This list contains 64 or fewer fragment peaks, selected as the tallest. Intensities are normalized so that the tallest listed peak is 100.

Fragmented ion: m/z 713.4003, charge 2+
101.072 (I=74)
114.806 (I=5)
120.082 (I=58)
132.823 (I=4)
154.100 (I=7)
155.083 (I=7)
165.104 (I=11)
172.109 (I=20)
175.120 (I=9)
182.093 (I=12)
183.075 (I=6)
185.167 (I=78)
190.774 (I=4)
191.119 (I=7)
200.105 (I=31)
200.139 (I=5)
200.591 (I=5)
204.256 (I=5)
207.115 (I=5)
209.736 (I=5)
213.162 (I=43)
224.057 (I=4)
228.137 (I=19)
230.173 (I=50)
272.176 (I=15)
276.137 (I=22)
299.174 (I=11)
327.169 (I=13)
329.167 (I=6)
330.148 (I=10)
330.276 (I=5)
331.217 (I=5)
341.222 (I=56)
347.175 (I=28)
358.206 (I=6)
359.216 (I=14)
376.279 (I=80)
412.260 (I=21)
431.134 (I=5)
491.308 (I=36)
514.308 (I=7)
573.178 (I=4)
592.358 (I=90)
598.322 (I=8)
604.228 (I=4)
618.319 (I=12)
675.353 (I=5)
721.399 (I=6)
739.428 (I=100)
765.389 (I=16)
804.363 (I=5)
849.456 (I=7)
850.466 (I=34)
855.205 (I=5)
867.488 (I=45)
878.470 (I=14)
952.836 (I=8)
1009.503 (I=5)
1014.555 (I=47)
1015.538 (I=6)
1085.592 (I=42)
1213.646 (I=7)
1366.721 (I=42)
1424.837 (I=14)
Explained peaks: {"y1 +K[TMT6plex]": 376.279, "y2 +D": 491.308, "y3 +T": 592.358, "y4 +F": 739.428, "y5 +Q": 867.488, "y6 +F": 1014.555, "y7 +A": 1085.592, "y8 +Q": 1213.646, "b2 +LV": 213.162, "b3 +Q": 341.222, "b4 +A": 412.260, "y5-NH3": 850.466, "y8-H2O++": 598.322, "a2": 185.167, "int QA-CO": 172.109, "int QA": 200.105, "int VQ": 228.137, "int FQ": 276.137, "int VQA": 299.174, "int QAF": 347.175, "Imm-Q": 101.072, "Imm-F": 120.082, "cleaved tag": 230.173}
Match: LVQAFQFTDK[TMT6plex]
Estimated confidence: 99%
Modified residues: a TMT 6/10/11-plex tag on K10
Chemical formula: C64[13C]4H105N14[15N]O18
Calculated mass: 1424.7867 Da
Precursor error: -0.4 ppm
Share of listed intensity explained: 75%
From protein: Peroxiredoxin-1 (Prdx1, P35700)
Organism: Mus musculus
Residues the ladder does not order: L1-V2

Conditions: The sample derives from Mus musculus. Myelin purified from brain by sucrose gradient; acetone precipitation, DTT reduction, acrylamide alkylation, trypsin digestion, TMTsixplex labelling, OFFGEL fractionation (12 fractions), StageTip desalting; Easy-nLC C18 60 min gradient, Orbitrap Velos HCD top10. The enzyme used for digestion was trypsin. Instrument | LTQ Orbitrap Velos. Peaks come from MaxQuant's processed lists, in which most multiply charged fragments are given as 1+.